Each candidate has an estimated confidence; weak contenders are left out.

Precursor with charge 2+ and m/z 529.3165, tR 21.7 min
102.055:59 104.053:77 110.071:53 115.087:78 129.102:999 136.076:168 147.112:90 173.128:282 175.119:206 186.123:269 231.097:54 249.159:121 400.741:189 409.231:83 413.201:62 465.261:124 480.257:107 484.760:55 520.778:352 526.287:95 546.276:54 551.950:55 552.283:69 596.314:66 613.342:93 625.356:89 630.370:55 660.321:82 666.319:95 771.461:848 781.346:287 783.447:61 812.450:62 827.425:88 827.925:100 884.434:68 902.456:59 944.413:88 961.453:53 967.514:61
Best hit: TGKPLSDLVK (confidence 0.70)
Observed mass: 1056.618 Da
What each peak is:
129.10,y1-18
771.46,y7
249.16,b5(2+)
147.11,y1
812.45,b8

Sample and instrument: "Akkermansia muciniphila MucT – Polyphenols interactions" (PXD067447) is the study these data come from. Sample from Akkermansia muciniphila ATCC BAA-835. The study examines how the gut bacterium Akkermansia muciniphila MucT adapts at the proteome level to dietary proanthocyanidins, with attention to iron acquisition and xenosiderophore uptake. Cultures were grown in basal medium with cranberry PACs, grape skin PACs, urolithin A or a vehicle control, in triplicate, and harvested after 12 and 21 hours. Protein cleavage by trypsin. Fragment spectra were generated by HCD and measured on Orbitrap Exploris 480.